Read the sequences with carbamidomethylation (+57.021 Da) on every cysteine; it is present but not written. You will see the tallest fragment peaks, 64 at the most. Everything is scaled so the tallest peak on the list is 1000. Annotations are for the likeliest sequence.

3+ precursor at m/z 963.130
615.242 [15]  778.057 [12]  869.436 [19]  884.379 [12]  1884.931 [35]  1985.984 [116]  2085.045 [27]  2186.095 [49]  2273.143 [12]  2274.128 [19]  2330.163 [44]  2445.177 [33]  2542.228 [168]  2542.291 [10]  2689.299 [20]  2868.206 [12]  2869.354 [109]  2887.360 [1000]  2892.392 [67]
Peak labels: y15++ at 869.44, y16 +F at 1884.93, y17 +T at 1985.98, y18 +V at 2085.05, y19 +T at 2186.10, y20 +S at 2273.14, y21 +G at 2330.16, y22 +D at 2445.18, y23 +P at 2542.23, y24 +F at 2689.30, b6 at 615.24, b9-H2O at 884.38, precursor at 2887.36, y20 13C at 2274.13
Proposed sequence: (-17.03)-QSFPDGSTVTFECVIGHRPVDLEASR
Confidence in the match: 90%
Modifications: cyclisation to pyroglutamate on the N-terminus
Elemental formula: C125H191N35O42S
Monoisotopic mass: 2886.3607 Da
Intensity explained: 88%
Neutral mass: 2886.368 Da
Residues the ladder does not order: Q1-S2, E12-R26

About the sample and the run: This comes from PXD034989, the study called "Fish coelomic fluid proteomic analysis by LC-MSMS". Enzymatic digestion was performed using trypsin. The data come from timsTOF Pro.